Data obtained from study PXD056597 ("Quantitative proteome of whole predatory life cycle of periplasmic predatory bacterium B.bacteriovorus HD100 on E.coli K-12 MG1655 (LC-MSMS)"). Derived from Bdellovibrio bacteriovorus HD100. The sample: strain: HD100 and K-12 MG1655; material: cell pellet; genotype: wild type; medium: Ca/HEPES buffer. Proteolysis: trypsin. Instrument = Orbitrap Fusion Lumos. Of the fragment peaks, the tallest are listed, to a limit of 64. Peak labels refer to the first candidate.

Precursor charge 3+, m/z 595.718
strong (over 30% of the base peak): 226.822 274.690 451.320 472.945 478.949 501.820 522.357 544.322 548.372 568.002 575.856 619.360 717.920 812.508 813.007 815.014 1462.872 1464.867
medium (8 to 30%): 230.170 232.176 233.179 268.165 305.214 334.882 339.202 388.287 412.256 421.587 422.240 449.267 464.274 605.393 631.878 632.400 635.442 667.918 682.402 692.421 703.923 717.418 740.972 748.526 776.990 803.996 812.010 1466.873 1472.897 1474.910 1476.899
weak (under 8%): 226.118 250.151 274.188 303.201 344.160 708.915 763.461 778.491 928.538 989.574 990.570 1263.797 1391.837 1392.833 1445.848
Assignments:
y1 451.32
y2 522.36
y3 635.44
y4 748.53
b5 2+ 575.86
b6 1263.80
b6 2+ 632.40
b7 2+ 667.92
intact tag 305.21
Assignment: [TMTpro]-GK[TMTpro]NELIAK[TMTpro]
ID confidence: 0.90
Bond coverage: 4 of 7
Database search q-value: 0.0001
From protein: Ribosomal RNA small subunit methyltransferase J (rsmJ, Q6MQB7)
Precursor neutral mass: 1784.132 Da
Order not fixed by the main ion series: G1-E4